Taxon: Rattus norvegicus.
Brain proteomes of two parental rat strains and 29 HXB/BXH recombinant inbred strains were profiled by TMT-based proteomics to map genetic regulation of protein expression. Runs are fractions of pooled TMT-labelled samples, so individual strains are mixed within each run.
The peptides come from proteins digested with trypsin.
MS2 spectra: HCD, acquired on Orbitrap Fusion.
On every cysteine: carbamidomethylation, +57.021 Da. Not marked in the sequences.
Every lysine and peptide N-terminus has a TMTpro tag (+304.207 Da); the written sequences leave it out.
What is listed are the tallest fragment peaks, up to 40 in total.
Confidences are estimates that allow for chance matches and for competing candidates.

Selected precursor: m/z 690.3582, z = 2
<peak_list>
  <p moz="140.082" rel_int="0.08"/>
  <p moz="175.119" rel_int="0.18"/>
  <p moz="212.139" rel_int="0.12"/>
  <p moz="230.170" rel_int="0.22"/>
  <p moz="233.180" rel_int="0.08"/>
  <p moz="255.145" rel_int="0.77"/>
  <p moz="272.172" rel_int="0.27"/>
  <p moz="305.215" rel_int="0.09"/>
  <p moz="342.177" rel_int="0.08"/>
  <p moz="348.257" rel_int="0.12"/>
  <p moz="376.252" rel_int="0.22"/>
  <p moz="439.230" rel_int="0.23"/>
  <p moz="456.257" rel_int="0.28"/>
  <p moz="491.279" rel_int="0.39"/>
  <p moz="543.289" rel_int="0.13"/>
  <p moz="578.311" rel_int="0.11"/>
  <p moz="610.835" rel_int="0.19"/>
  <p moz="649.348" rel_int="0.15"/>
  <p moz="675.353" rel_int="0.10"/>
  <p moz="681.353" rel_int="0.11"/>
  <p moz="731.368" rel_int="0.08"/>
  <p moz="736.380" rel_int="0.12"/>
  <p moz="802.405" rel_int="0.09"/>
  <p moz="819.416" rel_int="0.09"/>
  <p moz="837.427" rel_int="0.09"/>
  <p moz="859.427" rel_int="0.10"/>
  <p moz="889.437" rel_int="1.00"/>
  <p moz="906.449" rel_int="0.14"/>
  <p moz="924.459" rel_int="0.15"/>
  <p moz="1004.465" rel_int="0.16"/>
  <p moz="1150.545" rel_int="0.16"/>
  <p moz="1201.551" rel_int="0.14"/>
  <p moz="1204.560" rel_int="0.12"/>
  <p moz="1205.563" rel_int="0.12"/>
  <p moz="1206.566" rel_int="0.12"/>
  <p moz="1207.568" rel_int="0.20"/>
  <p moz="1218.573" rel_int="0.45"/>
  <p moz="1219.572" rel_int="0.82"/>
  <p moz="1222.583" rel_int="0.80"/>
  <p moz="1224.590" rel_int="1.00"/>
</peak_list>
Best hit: ADSASTSPSPR - confident
Elemental formula: C50[13C]7H95N15[15N]2O22
Mass error: +0.4 ppm
Intensity explained: 51%
Bonds covered: 9 of 10
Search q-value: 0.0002
Source protein: G protein-regulated inducer of neurite outgrowth 1 (Gprin1, A0A8I6AJM0)
Measured neutral mass: 1378.702 Da
Annotation:
y1 +R	175.119
y2 +P	272.172
y4 +PS	456.257
y5 +S	543.289
y7 +ST	731.368
y8 +A	802.405
y9 +S	889.437
y10 +D	1004.465
b1 +A	376.252
b2 +D	491.279
b3 +S	578.311
b4 +A	649.348
b5 +S	736.380
b6 +T	837.427
b7 +S	924.459
y2-NH3	255.145
y3-NH3	342.177
y4-NH3	439.230
b6-H2O	819.416
b7-H2O	906.449
a1	348.257
precursor-H2O²⁺	681.353
cleaved tag	305.215